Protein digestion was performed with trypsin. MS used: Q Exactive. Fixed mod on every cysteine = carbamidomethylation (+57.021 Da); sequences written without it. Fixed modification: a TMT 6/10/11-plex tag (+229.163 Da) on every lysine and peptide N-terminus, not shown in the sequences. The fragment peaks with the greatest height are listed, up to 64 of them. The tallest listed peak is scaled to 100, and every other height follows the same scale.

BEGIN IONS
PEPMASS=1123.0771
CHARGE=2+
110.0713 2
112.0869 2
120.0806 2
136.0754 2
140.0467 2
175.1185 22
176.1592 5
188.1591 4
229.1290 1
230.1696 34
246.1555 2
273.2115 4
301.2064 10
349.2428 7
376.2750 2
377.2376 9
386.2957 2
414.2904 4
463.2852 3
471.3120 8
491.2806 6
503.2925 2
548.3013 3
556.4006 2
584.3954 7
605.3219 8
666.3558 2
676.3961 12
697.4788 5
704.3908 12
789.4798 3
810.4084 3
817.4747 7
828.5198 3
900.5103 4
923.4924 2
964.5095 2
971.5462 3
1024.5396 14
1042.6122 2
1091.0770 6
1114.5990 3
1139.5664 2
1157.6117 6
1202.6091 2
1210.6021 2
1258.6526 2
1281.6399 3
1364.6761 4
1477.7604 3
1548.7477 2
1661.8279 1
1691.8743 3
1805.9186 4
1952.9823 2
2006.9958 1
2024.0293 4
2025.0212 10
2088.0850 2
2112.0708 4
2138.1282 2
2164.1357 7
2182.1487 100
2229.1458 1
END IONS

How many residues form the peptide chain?
Number of residues: 20.

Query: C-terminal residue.
R, that is, arginine.

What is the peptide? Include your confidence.
FNGGVLM[Oxidation]AADTLGSYGSLAR (99%)

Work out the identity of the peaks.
{"112.09": "immonium R-NH3", "120.08": "immonium F", "136.08": "immonium Y", "175.12": "y1", "229.13": "y2-NH3", "230.17": "cleaved tag", "246.16": "y2", "349.24": "a1", "377.24": "b1", "463.29": "a2", "491.28": "b2", "503.29": "y5", "548.30": "b3", "605.32": "b4", "666.36": "y6", "676.40": "a5", "704.39": "b5", "789.48": "a6", "810.41": "y8", "817.47": "b6", "900.51": "b7-CH4SO", "923.49": "y9", "964.51": "b7", "971.55": "b8-CH4SO", "1024.54": "y10", "1091.08": "precursor-CH4SO^2+", "1139.57": "y11", "1157.61": "b10-CH4SO", "1210.60": "y12", "1258.65": "b11-CH4SO", "1281.64": "y13", "1364.68": "y14-CH4SO", "1477.76": "y15-CH4SO"}

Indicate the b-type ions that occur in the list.
b1, b2, b3, b4, b5, b6 and b7.

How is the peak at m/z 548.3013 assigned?
m/z 548.3013, ion b3, the first 3 residues (FNG), charge 1+.

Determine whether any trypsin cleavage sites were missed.
No site was missed.